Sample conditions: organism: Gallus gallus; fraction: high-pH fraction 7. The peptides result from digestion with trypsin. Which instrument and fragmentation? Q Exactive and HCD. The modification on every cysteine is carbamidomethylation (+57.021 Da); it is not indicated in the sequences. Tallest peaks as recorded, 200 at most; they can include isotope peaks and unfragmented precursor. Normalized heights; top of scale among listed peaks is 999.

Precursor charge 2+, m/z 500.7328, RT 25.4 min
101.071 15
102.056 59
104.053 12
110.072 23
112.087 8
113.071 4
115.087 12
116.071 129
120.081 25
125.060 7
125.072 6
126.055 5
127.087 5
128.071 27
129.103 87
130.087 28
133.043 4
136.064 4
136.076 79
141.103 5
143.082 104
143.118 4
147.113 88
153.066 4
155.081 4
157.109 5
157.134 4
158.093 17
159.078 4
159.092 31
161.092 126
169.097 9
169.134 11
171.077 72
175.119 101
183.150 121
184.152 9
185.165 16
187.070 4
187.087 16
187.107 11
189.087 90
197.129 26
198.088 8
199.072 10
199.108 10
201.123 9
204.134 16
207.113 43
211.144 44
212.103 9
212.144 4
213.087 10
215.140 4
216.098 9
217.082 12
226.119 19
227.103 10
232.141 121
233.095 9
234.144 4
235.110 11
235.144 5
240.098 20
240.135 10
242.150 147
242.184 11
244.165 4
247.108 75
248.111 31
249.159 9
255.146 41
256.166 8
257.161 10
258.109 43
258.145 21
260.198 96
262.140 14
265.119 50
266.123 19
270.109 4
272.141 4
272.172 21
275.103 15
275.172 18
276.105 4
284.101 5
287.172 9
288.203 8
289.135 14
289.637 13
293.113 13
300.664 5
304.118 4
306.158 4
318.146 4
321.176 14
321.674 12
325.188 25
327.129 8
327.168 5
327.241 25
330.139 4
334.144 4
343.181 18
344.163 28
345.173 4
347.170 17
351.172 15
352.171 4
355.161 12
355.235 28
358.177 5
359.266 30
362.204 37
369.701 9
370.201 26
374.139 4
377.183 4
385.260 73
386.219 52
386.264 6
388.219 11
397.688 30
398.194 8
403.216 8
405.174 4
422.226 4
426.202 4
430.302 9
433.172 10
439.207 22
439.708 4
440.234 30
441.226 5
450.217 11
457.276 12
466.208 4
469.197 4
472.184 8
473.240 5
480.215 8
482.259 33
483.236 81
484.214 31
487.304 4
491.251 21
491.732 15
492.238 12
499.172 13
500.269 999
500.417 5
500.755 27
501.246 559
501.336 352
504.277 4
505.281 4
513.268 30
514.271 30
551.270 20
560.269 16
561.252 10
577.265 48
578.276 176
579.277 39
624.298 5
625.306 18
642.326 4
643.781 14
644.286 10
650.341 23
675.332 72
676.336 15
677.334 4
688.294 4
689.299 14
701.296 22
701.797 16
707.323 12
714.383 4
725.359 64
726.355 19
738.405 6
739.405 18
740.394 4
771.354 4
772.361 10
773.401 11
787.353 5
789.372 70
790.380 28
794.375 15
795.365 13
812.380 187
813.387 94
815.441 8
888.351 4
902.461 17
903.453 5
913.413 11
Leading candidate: STSFSESQK
Match confidence: firm
Modifications: none; Molecular formula: C41H65N11O18; Error: +0.1 ppm; Intensity explained: 20%; Bond coverage: 6 of 8; Protein: Chromosome alignment-maintaining phosphoprotein 1 (CHAMP1, A0A8V0YM97); Organism: Gallus gallus; Measured neutral mass: 999.451 Da; Order taken from the database: S1-T2, S3-F4
Labelled peaks:
101.071: immonium Q
102.056: immonium E
120.081: immonium F
129.103: y1-H2O+
130.087: y1-NH3+
147.113: y1+
161.092: a2+
171.077: b2-H2O+
189.087: b2+
257.161: y2-H2O+
258.109: b3-H2O+
258.145: y2-NH3+
275.172: y2+
362.204: y3+
397.688: y7-H2O++
405.174: b4-H2O+
473.240: y4-H2O+
491.251: y4+
491.732: precursor-H2O++
492.238: precursor-H2O++ 13C
560.269: y5-H2O+
561.252: y5-NH3+
578.276: y5+
579.277: y5+ 13C
794.375: y7-H2O+
812.380: y7+
813.387: y7+ 13C